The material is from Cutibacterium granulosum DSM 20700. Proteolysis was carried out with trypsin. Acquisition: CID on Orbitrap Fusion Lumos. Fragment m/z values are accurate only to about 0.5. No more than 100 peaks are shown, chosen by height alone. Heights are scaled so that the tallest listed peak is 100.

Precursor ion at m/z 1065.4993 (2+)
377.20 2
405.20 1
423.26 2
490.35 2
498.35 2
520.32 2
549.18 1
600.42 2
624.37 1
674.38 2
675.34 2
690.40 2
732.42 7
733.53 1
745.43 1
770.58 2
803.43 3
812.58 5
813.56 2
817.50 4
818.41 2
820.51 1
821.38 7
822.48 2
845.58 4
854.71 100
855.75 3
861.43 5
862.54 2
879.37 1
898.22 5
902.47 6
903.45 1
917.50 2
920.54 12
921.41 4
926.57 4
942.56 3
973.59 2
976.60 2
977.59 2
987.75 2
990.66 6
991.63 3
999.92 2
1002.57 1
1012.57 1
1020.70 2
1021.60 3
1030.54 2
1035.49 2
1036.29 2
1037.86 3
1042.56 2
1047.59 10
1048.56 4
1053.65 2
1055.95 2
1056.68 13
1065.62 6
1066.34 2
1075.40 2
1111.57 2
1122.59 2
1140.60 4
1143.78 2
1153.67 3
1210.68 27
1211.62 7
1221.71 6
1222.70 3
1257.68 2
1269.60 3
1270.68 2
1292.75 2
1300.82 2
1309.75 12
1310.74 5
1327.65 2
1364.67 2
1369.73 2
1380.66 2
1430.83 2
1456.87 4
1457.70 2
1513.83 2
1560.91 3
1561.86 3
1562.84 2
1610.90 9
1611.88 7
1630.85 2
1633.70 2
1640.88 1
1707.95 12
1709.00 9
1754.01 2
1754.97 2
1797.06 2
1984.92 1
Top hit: MFGSPPGFVGYEEGGQLTEK [99%]
Monoisotopic mass: 2128.9776 Da | Matched intensity: 68% | Measured neutral mass: 2128.984 Da
Peak assignments: 732.42 is y7, 861.43 is y8 +E, 990.66 is y9 +E, 1153.67 is y10 +Y, 1210.68 is y11 +G, 1309.75 is y12 +V, 1456.87 is y13 +F, 1513.83 is y14 +G, 1610.90 is y15 +P, 1707.95 is y16 +P, 854.71 is y16 2+, 898.22 is y17 2+ +S, 926.57 is y18 2+ +G, 674.38 is b7, 821.38 is b8 +F, 920.54 is b9 +V, 977.59 is b10 +G, 1140.60 is b11 +Y, 1269.60 is b12 +E, 1754.01 is b17, 845.58 is y16-H2O 2+, 803.43 is b8-H2O, 902.47 is b9-H2O, 1056.68 is p-H2O 2+, 733.53 is y7 isotope, 822.48 is b8 isotope, 862.54 is y8 isotope, 903.45 is b9-H2O isotope, 921.41 is b9 isotope, 991.63 is y9 isotope, 1211.62 is y11 isotope, 1270.68 is b12 isotope, 1310.74 is y12 isotope, 1457.70 is y13 isotope, 1611.88 is y15 isotope, 1709.00 is y16 isotope, 1754.97 is b17 isotope